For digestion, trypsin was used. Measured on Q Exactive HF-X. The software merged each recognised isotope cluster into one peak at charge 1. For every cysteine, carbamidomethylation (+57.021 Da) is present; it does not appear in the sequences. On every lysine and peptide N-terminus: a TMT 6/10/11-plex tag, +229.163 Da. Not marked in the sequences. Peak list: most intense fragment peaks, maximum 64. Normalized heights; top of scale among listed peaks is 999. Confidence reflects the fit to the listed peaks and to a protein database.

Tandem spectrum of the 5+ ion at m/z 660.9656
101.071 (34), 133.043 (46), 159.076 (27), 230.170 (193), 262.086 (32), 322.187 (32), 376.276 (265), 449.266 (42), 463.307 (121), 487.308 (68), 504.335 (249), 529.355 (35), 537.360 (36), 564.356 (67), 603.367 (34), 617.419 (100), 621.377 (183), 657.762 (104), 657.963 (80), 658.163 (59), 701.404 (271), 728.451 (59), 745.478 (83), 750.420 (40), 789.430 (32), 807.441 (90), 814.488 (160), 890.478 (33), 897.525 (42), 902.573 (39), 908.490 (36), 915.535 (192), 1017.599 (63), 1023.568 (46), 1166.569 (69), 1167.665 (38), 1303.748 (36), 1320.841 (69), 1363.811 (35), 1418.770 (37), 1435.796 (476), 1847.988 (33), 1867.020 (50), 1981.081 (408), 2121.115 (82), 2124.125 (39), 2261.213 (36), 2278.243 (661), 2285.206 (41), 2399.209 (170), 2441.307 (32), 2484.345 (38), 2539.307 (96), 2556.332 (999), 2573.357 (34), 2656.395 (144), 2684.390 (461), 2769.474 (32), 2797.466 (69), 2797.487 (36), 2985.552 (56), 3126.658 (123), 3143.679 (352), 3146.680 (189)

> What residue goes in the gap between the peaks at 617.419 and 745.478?
Spacing 128.059 -> glutamine (Q), residue mass 128.059.

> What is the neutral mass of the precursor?
3299.792 Da, obtained as 5 × (m/z − 1.00728).

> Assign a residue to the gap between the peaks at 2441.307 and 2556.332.
Between the peaks lies a gap of 115.025, matching aspartate (D), for which the residue mass is 115.027.

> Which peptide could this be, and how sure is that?
KSVEDRFDQQKNDYDQLQK (prob. 0.99)

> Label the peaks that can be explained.
- y1+, 376.276
- y2+, 504.335
- y3+, 617.419
- y4+, 745.478
- y6+, 1023.568
- b4+, 902.573
- b5+, 1017.599
- b8+, 1435.796
- b13+, 2278.243
- b14+, 2441.307
- b15+, 2556.332
- b16+, 2684.390
- b17+, 2797.466
- y2-NH3+, 487.308
- y4-NH3+, 728.451
- y11-H2O+, 1847.988
- b7-NH3+, 1303.748
- b8-NH3+, 1418.770
- b13-NH3+, 2261.213
- b15-NH3+, 2539.307
- a16+, 2656.395
- a17+, 2769.474
- immonium Q, 101.071
- cleaved tag, 230.170